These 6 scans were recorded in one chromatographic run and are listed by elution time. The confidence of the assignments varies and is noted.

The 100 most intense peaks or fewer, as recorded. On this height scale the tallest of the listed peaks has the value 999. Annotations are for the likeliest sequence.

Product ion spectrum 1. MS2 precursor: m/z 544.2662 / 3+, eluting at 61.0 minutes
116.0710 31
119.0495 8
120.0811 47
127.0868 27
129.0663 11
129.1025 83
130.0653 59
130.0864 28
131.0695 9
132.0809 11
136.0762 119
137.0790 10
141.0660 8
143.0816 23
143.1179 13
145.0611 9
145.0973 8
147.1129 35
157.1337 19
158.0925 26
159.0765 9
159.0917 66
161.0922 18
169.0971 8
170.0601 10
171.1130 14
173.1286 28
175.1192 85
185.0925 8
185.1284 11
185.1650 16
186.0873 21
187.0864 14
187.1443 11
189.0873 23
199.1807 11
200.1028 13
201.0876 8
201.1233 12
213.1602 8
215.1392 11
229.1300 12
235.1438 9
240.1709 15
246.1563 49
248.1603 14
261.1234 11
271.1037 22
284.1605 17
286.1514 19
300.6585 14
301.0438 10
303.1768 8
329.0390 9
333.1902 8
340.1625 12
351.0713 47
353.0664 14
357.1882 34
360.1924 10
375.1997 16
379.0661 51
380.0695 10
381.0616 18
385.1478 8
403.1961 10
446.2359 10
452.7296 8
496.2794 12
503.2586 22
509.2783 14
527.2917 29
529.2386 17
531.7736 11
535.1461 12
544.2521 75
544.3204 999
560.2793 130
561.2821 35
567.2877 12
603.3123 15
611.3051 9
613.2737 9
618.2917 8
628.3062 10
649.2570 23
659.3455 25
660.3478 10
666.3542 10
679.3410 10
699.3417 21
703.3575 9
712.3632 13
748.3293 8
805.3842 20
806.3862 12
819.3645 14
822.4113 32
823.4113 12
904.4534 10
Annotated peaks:
136.0762 imm Y
137.0790 imm Y 13C
145.0611 a2
271.1037 y2
385.1478 y3
529.2386 b5
628.3062 b6
649.2570 y5
699.3417 b7
748.3293 y6
819.3645 y7
Rank 1: DGKNNVAIAVTYNHD
Certainty: probable
Elemental formula: C69H107N21O25
Peptide ends: one end was not made by the enzyme

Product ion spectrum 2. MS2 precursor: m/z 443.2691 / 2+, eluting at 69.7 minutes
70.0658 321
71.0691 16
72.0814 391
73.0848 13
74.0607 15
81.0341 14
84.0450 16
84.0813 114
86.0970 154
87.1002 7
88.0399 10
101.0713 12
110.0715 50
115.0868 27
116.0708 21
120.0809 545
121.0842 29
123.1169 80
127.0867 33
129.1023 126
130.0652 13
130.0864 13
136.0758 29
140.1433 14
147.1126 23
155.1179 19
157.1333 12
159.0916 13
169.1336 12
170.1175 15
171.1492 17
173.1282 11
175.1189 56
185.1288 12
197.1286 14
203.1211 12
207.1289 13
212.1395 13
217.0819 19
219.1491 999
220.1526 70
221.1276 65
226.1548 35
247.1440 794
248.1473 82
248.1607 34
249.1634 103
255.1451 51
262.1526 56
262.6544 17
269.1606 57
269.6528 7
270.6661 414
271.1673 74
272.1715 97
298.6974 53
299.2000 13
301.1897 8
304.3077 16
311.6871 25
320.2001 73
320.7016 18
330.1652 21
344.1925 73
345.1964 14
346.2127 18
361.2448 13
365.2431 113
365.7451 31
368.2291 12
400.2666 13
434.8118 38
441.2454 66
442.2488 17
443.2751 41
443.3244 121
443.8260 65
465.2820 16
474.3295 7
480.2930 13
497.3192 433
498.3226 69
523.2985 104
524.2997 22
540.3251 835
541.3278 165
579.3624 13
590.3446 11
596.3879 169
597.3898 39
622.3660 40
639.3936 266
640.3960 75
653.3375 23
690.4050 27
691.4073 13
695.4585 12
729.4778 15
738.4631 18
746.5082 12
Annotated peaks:
70.0658 imm P
71.0691 imm P 13C
72.0814 imm V
73.0848 imm V 13C
120.0809 imm F
121.0842 imm F 13C
169.1336 int. VP-CO
175.1189 y1
197.1286 int. VP
219.1491 a2
220.1526 a2 13C
247.1440 b2
248.1473 b2 13C
255.1451 y2-NH3
262.1526 y4-NH3(2+)
262.6544 y4-NH3(2+) 13C
269.1606 int. PK[Carbamyl]
270.6661 y4(2+)
271.1673 y4(2+) 13C
272.1715 y2
311.6871 y5-NH3(2+)
320.2001 y5(2+)
320.7016 y5(2+) 13C
346.2127 b3
368.2291 int. VPK[Carbamyl]
465.2820 int. VPK[Carbamyl]P
523.2985 y4-NH3
524.2997 y4-NH3 13C
540.3251 y4
541.3278 y4 13C
622.3660 y5-NH3
639.3936 y5
640.3960 y5 13C
738.4631 y6
Rank 1: FVVPK[Carbamyl]PR
Certainty: favoured

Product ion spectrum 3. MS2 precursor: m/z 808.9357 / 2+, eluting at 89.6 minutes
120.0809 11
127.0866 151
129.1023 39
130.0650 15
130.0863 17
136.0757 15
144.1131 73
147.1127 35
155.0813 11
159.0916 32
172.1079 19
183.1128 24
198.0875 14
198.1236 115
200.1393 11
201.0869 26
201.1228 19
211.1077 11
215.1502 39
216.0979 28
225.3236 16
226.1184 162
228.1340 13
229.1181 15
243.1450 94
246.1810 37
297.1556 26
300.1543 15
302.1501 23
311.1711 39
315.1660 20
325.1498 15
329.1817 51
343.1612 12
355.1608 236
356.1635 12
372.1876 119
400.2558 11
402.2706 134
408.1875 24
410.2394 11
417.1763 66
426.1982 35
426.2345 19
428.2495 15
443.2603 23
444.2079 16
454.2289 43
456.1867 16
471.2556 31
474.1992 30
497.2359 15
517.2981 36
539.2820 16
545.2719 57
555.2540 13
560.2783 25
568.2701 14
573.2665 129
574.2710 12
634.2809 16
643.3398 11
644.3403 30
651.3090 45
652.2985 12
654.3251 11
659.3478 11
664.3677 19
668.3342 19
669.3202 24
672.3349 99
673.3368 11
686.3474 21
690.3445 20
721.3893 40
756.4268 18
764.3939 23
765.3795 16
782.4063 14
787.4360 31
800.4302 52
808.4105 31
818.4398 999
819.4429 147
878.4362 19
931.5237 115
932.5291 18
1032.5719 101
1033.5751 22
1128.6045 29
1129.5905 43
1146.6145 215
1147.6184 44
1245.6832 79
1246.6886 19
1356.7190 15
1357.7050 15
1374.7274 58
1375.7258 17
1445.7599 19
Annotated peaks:
120.0809 imm F
127.0866 int. PG-CO
129.1023 y1-H2O
130.0863 y1-NH3
144.1131 a1
147.1127 y1
155.0813 int. PG
198.0875 int. NT-H2O
201.0869 int. AE
201.1228 int. EV-CO
211.1077 int. EV-H2O
215.1502 a2
216.0979 int. NT
226.1184 b2-NH3
229.1181 int. EV
243.1450 b2
246.1810 y2
297.1556 int. VNT-H2O
300.1543 int. AEV
302.1501 int. PGF
311.1711 int. NTI-H2O
315.1660 int. VNT
325.1498 int. EVN-H2O
329.1817 int. NTI
343.1612 int. EVN
355.1608 b3-NH3
356.1635 b3-NH3 13C
372.1876 b3
402.2706 y4
417.1763 int. PGFD
426.2345 int. NTIP
428.2495 int. VNTI
443.2603 a4
444.2079 int. EVNT
454.2289 b4-NH3
471.2556 b4
474.1992 int. PGFDG
517.2981 y5
568.2701 b5-NH3
573.2665 int. PGFDGV
574.2710 int. PGFDGV 13C
664.3677 y6
668.3342 b6-H2O
669.3202 b6-NH3
686.3474 b6
721.3893 y7
782.4063 b7-NH3
818.4398 y8
819.4429 y8 13C
931.5237 y9
932.5291 y9 13C
1032.5719 y10
1033.5751 y10 13C
1128.6045 y11-H2O
1129.5905 y11-NH3
1146.6145 y11
1147.6184 y11 13C
1245.6832 y12
1246.6886 y12 13C
1356.7190 y13-H2O
1357.7050 y13-NH3
1374.7274 y13
1375.7258 y13 13C
1445.7599 y14
Rank 1: K[Carbamyl]AEVNTIPGFDGVVK
Certainty: probable
Next best: [Carbamyl]-KAEVNTIPGFDGVVK (outside chance)
The peaks do not settle the modification site.
Elemental formula: C72H117N19O23

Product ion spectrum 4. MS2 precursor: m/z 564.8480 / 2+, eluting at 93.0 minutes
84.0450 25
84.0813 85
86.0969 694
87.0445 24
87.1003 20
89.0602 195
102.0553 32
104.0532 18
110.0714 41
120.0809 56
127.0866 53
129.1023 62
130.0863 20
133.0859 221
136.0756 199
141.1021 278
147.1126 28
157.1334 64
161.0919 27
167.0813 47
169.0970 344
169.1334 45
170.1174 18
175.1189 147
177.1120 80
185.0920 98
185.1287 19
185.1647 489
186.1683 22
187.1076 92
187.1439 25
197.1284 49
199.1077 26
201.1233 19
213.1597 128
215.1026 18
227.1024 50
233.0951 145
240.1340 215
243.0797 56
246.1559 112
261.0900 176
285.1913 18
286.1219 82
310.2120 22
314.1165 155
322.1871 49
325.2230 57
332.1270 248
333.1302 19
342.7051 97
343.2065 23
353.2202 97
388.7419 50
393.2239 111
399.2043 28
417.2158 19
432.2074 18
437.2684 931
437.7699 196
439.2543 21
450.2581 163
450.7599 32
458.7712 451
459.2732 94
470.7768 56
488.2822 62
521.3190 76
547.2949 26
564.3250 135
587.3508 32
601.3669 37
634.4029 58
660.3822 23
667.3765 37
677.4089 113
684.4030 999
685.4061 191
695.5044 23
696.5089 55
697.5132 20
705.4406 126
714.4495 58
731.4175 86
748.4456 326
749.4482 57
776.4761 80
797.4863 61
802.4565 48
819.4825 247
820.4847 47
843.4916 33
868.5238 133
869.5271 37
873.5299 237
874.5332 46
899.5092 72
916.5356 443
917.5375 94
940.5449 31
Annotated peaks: -
Rank 1: unidentified

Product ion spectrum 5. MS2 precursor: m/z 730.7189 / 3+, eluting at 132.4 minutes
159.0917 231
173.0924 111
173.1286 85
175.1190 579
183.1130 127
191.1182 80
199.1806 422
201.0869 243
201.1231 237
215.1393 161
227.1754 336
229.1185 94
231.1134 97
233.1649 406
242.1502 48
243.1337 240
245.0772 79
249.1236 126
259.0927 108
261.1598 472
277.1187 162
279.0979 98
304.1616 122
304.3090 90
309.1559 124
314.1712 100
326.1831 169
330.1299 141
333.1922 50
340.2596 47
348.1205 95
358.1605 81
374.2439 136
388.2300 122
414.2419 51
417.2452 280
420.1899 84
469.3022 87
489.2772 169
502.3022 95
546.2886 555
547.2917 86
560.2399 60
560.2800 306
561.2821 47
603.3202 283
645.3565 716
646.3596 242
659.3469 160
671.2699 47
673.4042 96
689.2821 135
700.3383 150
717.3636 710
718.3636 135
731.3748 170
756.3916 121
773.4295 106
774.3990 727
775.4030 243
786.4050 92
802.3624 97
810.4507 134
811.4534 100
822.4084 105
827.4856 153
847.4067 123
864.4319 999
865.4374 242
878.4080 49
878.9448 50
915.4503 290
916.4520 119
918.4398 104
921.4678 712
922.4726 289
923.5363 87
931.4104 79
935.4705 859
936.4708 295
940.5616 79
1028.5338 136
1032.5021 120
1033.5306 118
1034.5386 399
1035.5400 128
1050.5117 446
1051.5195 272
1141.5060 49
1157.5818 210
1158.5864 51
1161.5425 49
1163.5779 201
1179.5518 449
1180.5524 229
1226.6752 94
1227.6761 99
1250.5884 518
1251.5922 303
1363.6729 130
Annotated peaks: -
Rank 1: no reliable match

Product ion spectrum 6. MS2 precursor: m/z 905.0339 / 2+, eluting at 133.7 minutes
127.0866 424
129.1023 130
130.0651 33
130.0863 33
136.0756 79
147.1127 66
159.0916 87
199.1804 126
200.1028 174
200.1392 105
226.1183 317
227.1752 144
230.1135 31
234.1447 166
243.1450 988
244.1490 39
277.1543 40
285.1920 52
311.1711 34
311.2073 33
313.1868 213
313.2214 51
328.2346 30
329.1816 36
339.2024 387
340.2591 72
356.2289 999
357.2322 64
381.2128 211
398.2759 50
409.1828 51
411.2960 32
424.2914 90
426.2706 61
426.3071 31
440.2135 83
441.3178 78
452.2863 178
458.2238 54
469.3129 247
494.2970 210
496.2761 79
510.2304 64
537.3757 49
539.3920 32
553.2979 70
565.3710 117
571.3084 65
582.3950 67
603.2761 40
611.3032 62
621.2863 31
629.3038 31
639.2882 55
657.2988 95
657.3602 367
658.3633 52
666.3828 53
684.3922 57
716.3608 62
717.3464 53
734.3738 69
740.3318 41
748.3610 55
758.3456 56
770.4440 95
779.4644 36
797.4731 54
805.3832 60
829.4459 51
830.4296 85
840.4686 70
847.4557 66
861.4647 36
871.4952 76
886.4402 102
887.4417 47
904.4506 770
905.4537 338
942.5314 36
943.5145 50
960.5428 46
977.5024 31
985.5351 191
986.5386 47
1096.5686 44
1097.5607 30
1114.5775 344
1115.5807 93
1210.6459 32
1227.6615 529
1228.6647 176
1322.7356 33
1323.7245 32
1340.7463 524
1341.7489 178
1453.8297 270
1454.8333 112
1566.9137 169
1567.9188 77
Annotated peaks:
129.1023 y1-H2O
130.0863 y1-NH3
136.0756 imm Y
147.1127 y1
199.1804 int. LI-CO
226.1183 b2-NH3
227.1752 int. LI
234.1447 y2
243.1450 b2
244.1490 b2 13C
277.1543 int. IY
285.1920 int. K[Carbamyl]L
311.1711 int. NTI-H2O
328.2346 a3
329.1816 int. NTI
339.2024 b3-NH3
340.2591 int. LII
356.2289 b3
357.2322 b3 13C
381.2128 y3
398.2759 int. K[Carbamyl]LI
441.3178 a4
452.2863 b4-NH3
458.2238 int. LENT
469.3129 b4
494.2970 y4
565.3710 b5-NH3
582.3950 b5
657.3602 y5
658.3633 y5 13C
770.4440 y6
871.4952 y7
985.5351 y8
986.5386 y8 13C
1096.5686 y9-H2O
1114.5775 y9
1115.5807 y9 13C
1227.6615 y10
1228.6647 y10 13C
1322.7356 y11-H2O
1340.7463 y11
1341.7489 y11 13C
1453.8297 y12
1454.8333 y12 13C
1566.9137 y13
1567.9188 y13 13C
Rank 1: AK[Carbamyl]LIILENTIYLFSK
Certainty: probable
Elemental formula: C86H141N19O23

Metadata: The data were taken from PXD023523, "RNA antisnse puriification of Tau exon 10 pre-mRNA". Species sampled: Homo sapiens. Sample details: strain: SH-SY5Y; material: cells; genotype: stably expressing Tau minigene; treatment: Tau minigene pre-mRNA probe pull-down; extract: RNA antisense purification after UV crosslinking. The digestion used trypsin. Fragmentation by HCD; spectra measured on Q Exactive HF.